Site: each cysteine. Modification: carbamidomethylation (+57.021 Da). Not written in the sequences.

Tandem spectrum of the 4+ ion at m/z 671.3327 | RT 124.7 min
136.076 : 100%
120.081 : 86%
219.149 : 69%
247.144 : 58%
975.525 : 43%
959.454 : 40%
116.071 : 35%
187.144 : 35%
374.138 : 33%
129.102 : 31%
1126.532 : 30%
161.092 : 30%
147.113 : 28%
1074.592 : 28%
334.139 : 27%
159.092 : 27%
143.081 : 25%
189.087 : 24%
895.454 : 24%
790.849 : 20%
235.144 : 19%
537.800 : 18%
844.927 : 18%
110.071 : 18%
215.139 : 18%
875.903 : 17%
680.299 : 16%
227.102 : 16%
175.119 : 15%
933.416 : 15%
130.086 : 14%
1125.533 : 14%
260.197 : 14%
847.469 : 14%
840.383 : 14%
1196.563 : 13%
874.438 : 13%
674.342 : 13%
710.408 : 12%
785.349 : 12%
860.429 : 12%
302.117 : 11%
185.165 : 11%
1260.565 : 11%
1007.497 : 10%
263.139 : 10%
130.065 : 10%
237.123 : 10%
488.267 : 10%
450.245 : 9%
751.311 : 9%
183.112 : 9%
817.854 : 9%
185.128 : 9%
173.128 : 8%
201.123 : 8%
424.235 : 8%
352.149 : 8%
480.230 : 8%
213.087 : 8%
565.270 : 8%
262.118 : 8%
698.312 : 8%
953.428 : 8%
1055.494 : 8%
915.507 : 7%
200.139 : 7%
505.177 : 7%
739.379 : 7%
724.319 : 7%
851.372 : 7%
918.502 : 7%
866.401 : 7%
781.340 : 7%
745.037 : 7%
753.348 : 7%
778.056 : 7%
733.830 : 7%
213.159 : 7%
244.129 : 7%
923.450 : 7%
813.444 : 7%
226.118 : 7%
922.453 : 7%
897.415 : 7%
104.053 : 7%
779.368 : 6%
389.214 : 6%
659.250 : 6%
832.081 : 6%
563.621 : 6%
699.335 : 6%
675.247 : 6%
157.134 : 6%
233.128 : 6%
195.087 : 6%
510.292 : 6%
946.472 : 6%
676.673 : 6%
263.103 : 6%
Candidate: STYVFGHTTPDSDSIVGAHSLSYLK
Probability correct: 0.99
Next best: none close
Molecular formula: C120H180N30O40
Precursor mass error: +1.6 ppm
Neutral mass: 2681.302 Da
Peak assignments: 147.113 is y1 +K, 260.197 is y2 +L, 510.292 is y4 +SY, 710.408 is y6 +SL, 847.469 is y7 +H, 424.235 is y7^2, 918.502 is y8 +A, 975.525 is y9 +G, 488.267 is y9^2, 1074.592 is y10 +V, 537.800 is y10^2, 844.927 is y16^2, 563.621 is y16^3, 895.454 is y17^2 +T, 676.673 is y19^3 +HT, 832.081 is y23^3, 189.087 is b2 +ST, 352.149 is b3 +Y, 129.102 is y1-H2O, 130.086 is y1-NH3, 334.139 is b3-H2O, 161.092 is a2, 110.071 is imm(H), 120.081 is imm(F), 136.076 is imm(Y)

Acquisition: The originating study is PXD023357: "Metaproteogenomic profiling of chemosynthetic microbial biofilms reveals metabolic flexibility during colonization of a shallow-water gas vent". Sample details: organism: microbial mat metagenome (Epsilon- and Gammaproteobacteria); material: filamentous microbial biofilm; setting: shallow-water marine gas vent, about 3 m depth; extract: total protein, Laemmli buffer and urea, in-gel trypsin digest; method: label-free nanoLC-MS/MS, C18, Q Exactive HF, data-dependent acquisition. The digest was prepared with trypsin.